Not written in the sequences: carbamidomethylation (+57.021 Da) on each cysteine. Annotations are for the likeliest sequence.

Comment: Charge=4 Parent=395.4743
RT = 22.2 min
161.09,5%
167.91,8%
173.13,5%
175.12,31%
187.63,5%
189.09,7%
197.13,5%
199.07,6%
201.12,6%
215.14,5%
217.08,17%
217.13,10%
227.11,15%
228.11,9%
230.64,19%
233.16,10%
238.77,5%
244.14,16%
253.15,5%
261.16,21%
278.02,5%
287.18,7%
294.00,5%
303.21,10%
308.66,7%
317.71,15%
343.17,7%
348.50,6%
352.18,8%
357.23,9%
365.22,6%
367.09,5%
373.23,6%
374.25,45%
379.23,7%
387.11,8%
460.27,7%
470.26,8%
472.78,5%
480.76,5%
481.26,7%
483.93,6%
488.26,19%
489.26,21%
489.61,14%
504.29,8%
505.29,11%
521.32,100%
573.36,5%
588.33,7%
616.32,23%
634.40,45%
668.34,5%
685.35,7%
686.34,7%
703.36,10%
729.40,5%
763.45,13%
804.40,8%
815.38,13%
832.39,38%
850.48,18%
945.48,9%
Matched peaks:
| m/z | ion |
|---|---|
| 175.12 | y1 +R |
| 303.21 | y2 +K |
| 374.25 | y3 +A |
| 187.63 | y3++ |
| 521.32 | y4 +F |
| 261.16 | y4++ |
| 634.40 | y5 +I |
| 317.71 | y5++ |
| 763.45 | y6 +E |
| 850.48 | y7 +S |
| 201.12 | b2 +LS |
| 357.23 | b3 +R |
| 729.40 | b6 +PFQ |
| 945.48 | b8 +SE |
| 504.29 | y4-NH3 |
| 373.23 | y6-H2O++ |
| 480.76 | y8-H2O++ |
| 481.26 | y8-NH3++ |
| 173.13 | a2 |
| 189.09 | internal-SE-CO |
| 199.07 | internal-SE-H2O |
| 217.08 | internal-SE |
| 244.14 | internal-SR |
| 488.26 | internal-SRPF |
Best match: LSRPFQSEIFAKR - 99%
Mods: none
Calculated monoisotopic mass: 1577.8678 Da
Explained intensity: 54%
Backbone bonds with an ion: 9 of 12
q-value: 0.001
From protein: Mitogen-activated protein kinase 13 (MAPK13, O15264)

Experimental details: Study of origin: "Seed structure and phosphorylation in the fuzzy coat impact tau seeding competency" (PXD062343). The sample was prepared from Homo sapiens. In vitro kinase reaction (2.5 h, 30 °C); SDS-PAGE band excised, reduced, alkylated, in-gel trypsin digest; nano C18 LC (30 min gradient) on Orbitrap Exploris 480, DDA with HCD; phosphosite search with Proteome Discoverer. Recorded for this sample: treatment: GSK3 beta + SAPK4 (MAPK13) + CK1 delta kinases. Proteins were cut into peptides with trypsin. Run on Orbitrap Exploris 480, fragmented with HCD.